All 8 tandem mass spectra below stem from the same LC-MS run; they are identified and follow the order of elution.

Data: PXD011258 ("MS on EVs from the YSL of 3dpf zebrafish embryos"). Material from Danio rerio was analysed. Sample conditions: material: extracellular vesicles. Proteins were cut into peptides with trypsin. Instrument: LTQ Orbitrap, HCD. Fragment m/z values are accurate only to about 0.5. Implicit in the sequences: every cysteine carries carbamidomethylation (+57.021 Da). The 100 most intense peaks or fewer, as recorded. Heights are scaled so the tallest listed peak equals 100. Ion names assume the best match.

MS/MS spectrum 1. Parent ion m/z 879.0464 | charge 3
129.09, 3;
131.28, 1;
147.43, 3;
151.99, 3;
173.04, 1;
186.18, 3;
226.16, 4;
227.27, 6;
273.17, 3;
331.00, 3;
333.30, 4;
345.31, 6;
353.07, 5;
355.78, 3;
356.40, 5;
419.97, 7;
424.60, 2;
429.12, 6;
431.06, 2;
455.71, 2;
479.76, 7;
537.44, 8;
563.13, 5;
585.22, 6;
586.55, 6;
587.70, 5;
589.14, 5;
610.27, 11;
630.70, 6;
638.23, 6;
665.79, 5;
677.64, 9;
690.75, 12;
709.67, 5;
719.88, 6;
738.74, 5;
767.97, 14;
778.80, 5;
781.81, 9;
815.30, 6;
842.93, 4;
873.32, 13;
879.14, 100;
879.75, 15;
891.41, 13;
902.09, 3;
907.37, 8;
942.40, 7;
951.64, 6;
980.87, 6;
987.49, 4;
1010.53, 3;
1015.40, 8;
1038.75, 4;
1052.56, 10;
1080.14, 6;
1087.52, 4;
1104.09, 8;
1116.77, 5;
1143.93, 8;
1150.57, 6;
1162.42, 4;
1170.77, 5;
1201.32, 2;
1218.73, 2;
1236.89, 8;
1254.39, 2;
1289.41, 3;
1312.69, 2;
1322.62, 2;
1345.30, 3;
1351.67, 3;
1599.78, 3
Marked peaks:
y3: 333.30
b5: 429.12
b15 2+: 709.67
y14 2+: 738.74
b25-NH3 3+ or b25-H2O 3+: 781.81
b9: 815.30
y9: 891.41
y18-H2O 2+: 902.09
b11: 987.49
b23 2+: 1087.52
y22 2+: 1104.09
y26 2+: 1254.39
Best match: KAGGDGEEATADGEEQAKDGEAGEGEK
Probability: 90%
Not ruled out: n/a
Mods: none; Explained intensity: 14%

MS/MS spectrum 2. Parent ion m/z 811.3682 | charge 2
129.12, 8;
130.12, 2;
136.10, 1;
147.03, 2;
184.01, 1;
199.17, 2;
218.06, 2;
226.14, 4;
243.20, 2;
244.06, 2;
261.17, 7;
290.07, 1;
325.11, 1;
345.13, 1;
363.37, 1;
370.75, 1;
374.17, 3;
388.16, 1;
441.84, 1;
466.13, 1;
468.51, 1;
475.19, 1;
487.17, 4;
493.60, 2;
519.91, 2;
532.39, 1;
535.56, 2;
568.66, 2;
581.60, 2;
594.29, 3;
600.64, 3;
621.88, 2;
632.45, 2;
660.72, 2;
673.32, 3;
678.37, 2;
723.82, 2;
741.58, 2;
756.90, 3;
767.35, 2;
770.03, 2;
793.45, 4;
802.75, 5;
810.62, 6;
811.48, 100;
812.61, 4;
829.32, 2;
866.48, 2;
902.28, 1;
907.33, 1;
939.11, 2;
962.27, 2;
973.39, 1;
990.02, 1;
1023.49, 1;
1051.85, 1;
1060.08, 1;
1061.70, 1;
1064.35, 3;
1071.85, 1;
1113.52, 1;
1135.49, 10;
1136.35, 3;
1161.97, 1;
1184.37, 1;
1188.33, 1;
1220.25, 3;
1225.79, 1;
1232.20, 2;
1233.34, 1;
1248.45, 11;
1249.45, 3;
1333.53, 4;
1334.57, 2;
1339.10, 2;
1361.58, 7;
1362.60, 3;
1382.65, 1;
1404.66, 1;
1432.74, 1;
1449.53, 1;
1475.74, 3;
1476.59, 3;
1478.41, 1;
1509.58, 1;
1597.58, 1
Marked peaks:
y1-H2O: 129.12
immonium Y: 136.10
y1: 147.03
b2: 226.14
y2-H2O: 243.20
y2-NH3: 244.06
y2: 261.17
y3: 374.17
parent-H2O 2+: 802.75
y8: 962.27
b8: 1064.35
b9: 1135.49
b9 isotope: 1136.35
b10: 1248.45
b10 isotope: 1249.45
b11: 1361.58
b11 isotope: 1362.60
b12: 1475.74
b12 isotope: 1476.59
Best match: (pyro)-QNYDRDCEALINK
Probability: 99%
Not ruled out: n/a
Mods: cyclisation to pyroglutamate on the N-terminus; Explained intensity: 28%

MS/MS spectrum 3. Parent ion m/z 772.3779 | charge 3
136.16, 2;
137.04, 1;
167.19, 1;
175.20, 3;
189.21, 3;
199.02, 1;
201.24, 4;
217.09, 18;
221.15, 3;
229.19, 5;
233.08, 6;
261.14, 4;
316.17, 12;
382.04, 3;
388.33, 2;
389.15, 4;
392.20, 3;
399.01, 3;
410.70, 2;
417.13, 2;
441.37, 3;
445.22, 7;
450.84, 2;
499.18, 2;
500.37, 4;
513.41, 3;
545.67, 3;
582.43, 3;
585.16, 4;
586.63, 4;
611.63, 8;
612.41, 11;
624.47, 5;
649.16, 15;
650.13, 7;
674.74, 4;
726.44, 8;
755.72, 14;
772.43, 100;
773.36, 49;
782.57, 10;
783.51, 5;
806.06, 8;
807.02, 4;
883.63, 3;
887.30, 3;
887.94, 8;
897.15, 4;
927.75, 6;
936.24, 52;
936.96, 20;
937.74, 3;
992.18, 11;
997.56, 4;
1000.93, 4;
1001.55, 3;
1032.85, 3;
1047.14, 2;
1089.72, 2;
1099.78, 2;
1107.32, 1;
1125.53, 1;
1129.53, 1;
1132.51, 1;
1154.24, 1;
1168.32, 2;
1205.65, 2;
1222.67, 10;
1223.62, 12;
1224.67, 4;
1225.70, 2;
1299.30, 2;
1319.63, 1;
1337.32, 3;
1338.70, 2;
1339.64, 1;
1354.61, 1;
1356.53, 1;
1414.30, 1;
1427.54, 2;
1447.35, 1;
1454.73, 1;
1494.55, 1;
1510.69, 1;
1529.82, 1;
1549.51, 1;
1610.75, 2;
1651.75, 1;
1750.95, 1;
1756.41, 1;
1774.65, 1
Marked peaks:
immonium Y: 136.16
a2: 189.21
b2-H2O: 199.02
b2: 217.09
y2-NH3: 229.19
b3: 316.17
b4: 445.22
y11 2+: 611.63
y17 3+: 624.47
y14 2+: 755.72
y7: 782.57
y7 isotope: 783.51
y15 2+: 806.06
y8: 883.63
y16 2+: 887.94
y17 2+: 936.24
y9: 997.56
y18 2+: 1000.93
y10: 1125.53
y11-NH3: 1205.65
y11: 1222.67
y15: 1610.75
Best match: TDVEPYTGDDPQNTPSVRPVK
Probability: 99%
Not ruled out: n/a
Mods: none; Explained intensity: 33%

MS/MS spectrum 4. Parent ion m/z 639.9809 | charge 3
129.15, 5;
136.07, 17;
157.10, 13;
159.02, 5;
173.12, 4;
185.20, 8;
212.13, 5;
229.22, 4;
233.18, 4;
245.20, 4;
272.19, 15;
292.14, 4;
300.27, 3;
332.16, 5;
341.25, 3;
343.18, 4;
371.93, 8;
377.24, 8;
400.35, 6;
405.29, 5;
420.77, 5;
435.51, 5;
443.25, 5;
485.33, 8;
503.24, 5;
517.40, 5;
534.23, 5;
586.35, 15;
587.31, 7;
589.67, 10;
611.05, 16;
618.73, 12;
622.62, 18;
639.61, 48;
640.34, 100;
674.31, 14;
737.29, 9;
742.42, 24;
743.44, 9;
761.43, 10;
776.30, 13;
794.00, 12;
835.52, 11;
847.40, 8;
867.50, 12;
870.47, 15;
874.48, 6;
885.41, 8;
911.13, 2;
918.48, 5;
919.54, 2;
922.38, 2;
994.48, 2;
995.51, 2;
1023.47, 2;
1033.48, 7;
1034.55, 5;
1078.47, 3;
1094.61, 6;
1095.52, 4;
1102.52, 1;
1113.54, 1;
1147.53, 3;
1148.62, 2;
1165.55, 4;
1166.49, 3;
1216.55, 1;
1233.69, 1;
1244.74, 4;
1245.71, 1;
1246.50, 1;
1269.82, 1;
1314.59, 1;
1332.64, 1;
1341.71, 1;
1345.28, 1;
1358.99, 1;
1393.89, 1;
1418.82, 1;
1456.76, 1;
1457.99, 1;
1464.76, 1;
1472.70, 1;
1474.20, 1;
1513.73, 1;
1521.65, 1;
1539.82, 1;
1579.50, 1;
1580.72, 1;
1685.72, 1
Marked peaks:
immonium Y: 136.07
a2 or y1-H2O: 157.10
immonium W: 159.02
b2: 185.20
y2: 272.19
b3: 332.16
y5 2+: 343.18
y6 2+: 371.93
y3: 400.35
b8 2+: 443.25
y8 2+: 517.40
y4: 586.35
y4 isotope: 587.31
y15 3+: 611.05
y10 2+: 622.62
b6: 674.31
y12 2+: 737.29
y6: 742.42
y6 isotope: 743.44
y13 2+: 794.00
y14 2+: 867.50
y7: 870.47
b8: 885.41
y8: 1033.48
y8 isotope: 1034.55
y9: 1147.53
y9 isotope: 1148.62
b11-NH3: 1216.55
b11: 1233.69
y10: 1244.74
y10 isotope: 1245.71
b12: 1332.64
Best match: SPM(ox)IDNPNYQGVWKPR
Probability: 99%
Not ruled out: n/a
Mods: oxidation on M3; Explained intensity: 44%

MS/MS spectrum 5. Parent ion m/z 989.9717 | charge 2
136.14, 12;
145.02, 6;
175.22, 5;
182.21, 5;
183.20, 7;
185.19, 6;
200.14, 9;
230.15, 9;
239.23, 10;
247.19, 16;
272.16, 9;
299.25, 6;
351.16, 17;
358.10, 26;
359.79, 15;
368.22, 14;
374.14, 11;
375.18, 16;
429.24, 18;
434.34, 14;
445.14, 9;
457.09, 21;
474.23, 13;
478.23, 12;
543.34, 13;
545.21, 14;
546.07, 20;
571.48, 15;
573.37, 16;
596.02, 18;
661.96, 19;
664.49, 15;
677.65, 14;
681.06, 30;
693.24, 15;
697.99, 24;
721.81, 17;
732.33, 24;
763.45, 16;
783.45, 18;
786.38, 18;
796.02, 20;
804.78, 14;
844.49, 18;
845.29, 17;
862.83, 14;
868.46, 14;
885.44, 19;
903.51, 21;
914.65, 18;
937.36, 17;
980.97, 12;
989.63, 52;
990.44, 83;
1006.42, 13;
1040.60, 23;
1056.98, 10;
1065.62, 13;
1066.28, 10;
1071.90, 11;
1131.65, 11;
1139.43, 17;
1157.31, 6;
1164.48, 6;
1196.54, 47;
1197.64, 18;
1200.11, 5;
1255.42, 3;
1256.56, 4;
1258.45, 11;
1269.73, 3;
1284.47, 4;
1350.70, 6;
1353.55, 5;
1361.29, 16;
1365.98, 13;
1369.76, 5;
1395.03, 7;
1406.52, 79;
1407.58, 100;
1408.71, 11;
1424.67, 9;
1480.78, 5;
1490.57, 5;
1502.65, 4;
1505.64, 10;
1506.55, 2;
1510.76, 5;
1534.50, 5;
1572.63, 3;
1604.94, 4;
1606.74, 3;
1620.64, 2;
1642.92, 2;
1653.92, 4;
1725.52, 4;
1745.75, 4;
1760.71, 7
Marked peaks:
immonium Y: 136.14
y1: 175.22
a2: 200.14
b3-NH3: 358.10
y3: 374.14
b3: 375.18
b4-NH3: 457.09
b4: 474.23
a5: 545.21
b5: 573.37
b7: 783.45
b9: 937.36
parent-H2O 2+: 980.97
y9: 1139.43
y10: 1196.54
y10 isotope: 1197.64
y12: 1406.52
b13-H2O: 1424.67
y13: 1505.64
y13 isotope: 1506.55
y14: 1604.94
Best match: QVM(ox)VVPIGPTCDEYAQR
Probability: 98%
Not ruled out: n/a
Mods: oxidation on M3; Explained intensity: 26%

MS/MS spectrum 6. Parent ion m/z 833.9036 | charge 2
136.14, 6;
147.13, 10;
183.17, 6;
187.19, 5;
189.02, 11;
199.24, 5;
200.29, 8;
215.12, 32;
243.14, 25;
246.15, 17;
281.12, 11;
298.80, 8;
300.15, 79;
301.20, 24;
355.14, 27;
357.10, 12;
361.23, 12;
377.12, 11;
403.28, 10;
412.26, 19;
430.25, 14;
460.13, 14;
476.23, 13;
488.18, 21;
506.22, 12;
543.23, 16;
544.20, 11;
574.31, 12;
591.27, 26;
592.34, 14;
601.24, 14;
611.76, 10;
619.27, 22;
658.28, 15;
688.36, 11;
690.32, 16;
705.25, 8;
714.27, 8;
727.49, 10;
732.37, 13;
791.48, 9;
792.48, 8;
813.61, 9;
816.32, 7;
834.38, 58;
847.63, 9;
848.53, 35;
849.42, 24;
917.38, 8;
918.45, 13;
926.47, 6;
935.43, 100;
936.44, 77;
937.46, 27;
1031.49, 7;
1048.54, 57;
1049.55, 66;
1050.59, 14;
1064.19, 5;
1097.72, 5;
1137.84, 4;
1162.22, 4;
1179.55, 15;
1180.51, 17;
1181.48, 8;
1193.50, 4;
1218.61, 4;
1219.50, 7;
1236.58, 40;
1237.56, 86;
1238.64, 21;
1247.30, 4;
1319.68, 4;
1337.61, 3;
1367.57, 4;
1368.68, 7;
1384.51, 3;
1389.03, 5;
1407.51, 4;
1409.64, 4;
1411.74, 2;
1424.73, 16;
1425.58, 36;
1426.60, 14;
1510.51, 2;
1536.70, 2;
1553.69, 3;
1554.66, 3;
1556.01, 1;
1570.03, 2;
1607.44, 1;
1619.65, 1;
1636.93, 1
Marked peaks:
y1: 147.13
a2: 215.12
b2: 243.14
b3: 300.15
y3: 361.23
a4: 403.28
a5: 460.13
y4: 476.23
b5: 488.18
y5-NH3: 574.31
y5: 591.27
b6-H2O: 601.24
b6: 619.27
y6: 690.32
b7-H2O: 714.27
b7: 732.37
y7: 791.48
y8: 848.53
y8 isotope: 849.42
y9-H2O: 917.38
y9-NH3: 918.45
y9: 935.43
y9 isotope: 936.44
y10-NH3: 1031.49
y10: 1048.54
y11: 1179.55
y12-H2O: 1218.61
y12-NH3: 1219.50
y12: 1236.58
y13: 1367.57
b14: 1407.51
y14: 1424.73
y15-NH3: 1536.70
y15: 1553.69
y15 isotope: 1554.66
Best match: IEGMGMISGTVDDTLK
Probability: 99%
Not ruled out: n/a
Mods: none; Explained intensity: 51%

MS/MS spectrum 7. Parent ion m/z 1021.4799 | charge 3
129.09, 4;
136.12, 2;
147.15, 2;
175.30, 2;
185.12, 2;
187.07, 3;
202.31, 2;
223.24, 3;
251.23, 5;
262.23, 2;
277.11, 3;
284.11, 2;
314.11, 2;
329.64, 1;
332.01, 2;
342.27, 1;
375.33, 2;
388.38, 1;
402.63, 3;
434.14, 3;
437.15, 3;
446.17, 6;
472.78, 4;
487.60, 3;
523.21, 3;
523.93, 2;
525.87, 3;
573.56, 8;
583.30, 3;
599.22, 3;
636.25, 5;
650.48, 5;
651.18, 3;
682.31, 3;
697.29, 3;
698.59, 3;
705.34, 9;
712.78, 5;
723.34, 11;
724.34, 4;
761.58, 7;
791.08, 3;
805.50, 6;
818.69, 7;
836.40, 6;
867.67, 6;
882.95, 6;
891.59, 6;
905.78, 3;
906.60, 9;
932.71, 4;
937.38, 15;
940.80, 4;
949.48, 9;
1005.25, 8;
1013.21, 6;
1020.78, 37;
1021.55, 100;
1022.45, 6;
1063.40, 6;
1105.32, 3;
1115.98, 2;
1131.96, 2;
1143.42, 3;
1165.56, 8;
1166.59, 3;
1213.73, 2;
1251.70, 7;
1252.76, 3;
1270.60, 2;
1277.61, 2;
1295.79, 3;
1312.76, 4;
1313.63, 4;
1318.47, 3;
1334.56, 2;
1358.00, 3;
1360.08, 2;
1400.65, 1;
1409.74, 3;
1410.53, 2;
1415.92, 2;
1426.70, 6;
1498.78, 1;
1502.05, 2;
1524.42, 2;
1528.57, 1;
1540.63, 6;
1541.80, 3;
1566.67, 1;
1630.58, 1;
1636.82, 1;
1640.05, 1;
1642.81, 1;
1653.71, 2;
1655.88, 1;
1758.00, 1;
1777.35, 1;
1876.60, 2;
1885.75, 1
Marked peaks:
y1-H2O: 129.09
y1: 147.15
b2: 251.23
b7 2+: 402.63
y4: 434.14
b4: 437.15
b8 2+: 446.17
y6: 636.25
y7-H2O or b13 2+: 705.34
y7: 723.34
y7 isotope: 724.34
y8: 836.40
y9: 937.38
b17 2+: 949.48
b18-H2O 2+ or b18-NH3 2+: 1005.25
y11: 1165.56
y11 isotope: 1166.59
b23-H2O 2+: 1270.60
b12-H2O: 1277.61
y12: 1312.76
y24 2+: 1313.63
y13: 1426.70
y14: 1540.63
y14 isotope: 1541.80
y15: 1653.71
Best match: HIEGTHESTATMNLNNFEVTLSMATDAK
Probability: 98%
Not ruled out: n/a
Mods: none; Explained intensity: 27%

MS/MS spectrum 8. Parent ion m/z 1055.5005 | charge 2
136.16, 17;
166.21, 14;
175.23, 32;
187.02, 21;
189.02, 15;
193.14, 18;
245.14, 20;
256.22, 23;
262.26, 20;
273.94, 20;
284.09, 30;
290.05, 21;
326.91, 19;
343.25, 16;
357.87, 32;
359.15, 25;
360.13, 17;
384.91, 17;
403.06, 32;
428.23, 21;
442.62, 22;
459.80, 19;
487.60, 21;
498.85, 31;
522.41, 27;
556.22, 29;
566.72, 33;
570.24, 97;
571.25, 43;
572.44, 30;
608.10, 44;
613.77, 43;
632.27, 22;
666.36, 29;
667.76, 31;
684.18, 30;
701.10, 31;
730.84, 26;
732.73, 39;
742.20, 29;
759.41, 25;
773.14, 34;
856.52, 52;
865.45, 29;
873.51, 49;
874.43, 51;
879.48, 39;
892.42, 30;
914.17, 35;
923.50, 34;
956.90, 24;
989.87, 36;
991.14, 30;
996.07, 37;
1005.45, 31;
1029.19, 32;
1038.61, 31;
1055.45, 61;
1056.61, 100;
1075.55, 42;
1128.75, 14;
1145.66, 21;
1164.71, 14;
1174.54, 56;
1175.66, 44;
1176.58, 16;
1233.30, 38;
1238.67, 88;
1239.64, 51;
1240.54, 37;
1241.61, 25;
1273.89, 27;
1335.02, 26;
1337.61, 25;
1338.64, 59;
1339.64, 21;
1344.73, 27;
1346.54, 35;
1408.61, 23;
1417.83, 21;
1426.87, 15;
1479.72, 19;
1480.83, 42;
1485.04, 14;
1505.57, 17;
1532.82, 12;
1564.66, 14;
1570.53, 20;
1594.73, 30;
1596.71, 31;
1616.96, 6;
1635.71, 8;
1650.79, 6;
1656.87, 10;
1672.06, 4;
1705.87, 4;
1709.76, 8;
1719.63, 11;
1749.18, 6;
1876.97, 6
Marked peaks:
immonium Y: 136.16
y1 or b2: 175.23
y2-NH3: 245.14
b3-H2O: 256.22
y2: 262.26
b3: 273.94
y3: 359.15
b4: 403.06
y5: 570.24
y5 isotope: 571.25
y8: 873.51
y10: 1075.55
y11: 1238.67
y11 isotope: 1239.64
y12: 1337.61
y13: 1408.61
y14: 1479.72
y15: 1594.73
Best match: SSVEIDAAVYAMGM(ox)VPNPSR
Probability: 98%
Not ruled out: n/a
Mods: oxidation on M14; Explained intensity: 23%